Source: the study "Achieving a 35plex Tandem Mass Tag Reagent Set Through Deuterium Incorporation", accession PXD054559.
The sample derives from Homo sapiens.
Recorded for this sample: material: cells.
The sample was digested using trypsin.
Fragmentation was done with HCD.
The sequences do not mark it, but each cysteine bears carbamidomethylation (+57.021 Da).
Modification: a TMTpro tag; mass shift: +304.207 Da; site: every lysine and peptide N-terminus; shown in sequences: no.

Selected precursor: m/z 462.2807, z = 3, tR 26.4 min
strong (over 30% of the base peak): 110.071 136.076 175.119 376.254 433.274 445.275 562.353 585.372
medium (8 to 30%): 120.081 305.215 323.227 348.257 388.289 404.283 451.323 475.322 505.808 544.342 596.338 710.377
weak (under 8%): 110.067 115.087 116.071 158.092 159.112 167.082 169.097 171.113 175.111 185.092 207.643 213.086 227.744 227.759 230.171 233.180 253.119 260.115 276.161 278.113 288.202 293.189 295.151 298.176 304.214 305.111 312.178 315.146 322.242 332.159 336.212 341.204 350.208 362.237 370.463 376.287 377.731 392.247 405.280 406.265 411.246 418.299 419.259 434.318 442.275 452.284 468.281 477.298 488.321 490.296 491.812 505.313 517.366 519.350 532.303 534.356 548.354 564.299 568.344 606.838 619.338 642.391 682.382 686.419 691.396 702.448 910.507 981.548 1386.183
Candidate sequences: {"VASHTPSLLR": "very high, 99%"}
Molecular formula: C55[13C]7H106N16[15N]2O17 | Theoretical neutral mass: 1383.8159 Da | Precursor mass error: +3.2 ppm | Bond coverage: 8 of 9 | Organism: Homo sapiens | Order not shown by the fragments: S7-L8
Peak labels: y1 at 175.119, y2 at 288.202, y4 at 488.321, y5 at 585.372, y5²⁺ at 293.189, y6 at 686.419, y8 at 910.507, y9 at 981.548, b1 at 404.283, b2 at 475.322, b3 at 562.353, b4²⁺ at 350.208, y1-NH3 at 158.092, y5-NH3 at 568.344, b3-H2O at 544.342, b4-H2O²⁺ at 341.204, a1 at 376.287, a3 at 534.356, internal PSL at 298.176, immonium H at 110.071, tag ion at 305.215